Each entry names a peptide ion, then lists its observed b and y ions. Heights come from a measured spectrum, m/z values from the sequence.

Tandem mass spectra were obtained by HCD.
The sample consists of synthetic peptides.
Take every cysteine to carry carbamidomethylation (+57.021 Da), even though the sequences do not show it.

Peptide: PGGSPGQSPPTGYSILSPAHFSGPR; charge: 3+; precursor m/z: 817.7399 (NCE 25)
155.081/37(b2)  175.119/52(y1)  212.103/85(b3)  272.172/23(y2)
299.135/268(b4)  329.193/58(y3)  350.680/111(y6^2)  416.225/90(y4)
434.725/491(y8^2)  453.209/72(b6)  478.241/438(y9^2)  534.783/185(y10^2)
563.294/131(y5)  581.268/327(b7)  591.325/68(y11^2)  634.841/81(y12^2)
668.300/474(b8)  700.353/100(y6)  716.373/80(y13^2)  744.883/40(y14^2)
765.353/53(b9)  771.390/75(y7)  795.407/30(y15^2)  843.934/35(y16^2)
868.442/999(y8)  892.460/719(y17^2)  935.976/323(y18^2)  955.474/673(y9)
1000.005/122(y19^2)  1020.474/104(b12)  1068.558/388(y10)  1077.042/55(y21^2)
1181.643/70(y11)  1183.538/58(b13)  1268.675/60(y12)  1270.570/88(b14)
1383.654/74(b15)

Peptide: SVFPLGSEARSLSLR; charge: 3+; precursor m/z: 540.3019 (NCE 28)
175.119/15(y1)  187.108/153(b2)  288.203/3(y2)  334.176/44(b3)
401.748/26(y7^2)  431.229/4(b4)  509.786/11(y9^2)  538.296/147(y10^2)
575.351/6(y5)  594.838/144(y11^2)  643.365/999(y12^2)  716.899/510(y13^2)

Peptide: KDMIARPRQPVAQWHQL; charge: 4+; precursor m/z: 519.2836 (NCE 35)
132.102/320(y1)  260.160/282(y2)  366.206/42(b9^3)  397.219/172(y3)
431.580/39(b11^3)  455.259/43(b12^3)  484.777/90(b8^2)  497.945/54(b13^3)
583.299/111(y4)  605.658/705(b15^3)  611.002/191(y15^3)  649.344/999(y16^3)
682.385/372(b12^2)  711.357/46(y5)  746.414/573(b13^2)  782.394/120(y6)
839.454/218(b14^2)

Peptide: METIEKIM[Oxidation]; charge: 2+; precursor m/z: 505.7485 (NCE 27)
166.053/141(y1)  261.090/750(b2)  279.137/74(y2)  325.183/44(y5^2)
362.138/201(b3)  375.707/55(y6^2)  407.232/175(y3)  440.228/13(y7^2)
475.222/13(b4)  536.275/525(y4)  604.265/10(b5)  649.359/299(y5)
750.407/999(y6)  845.444/40(b7)  879.449/203(y7)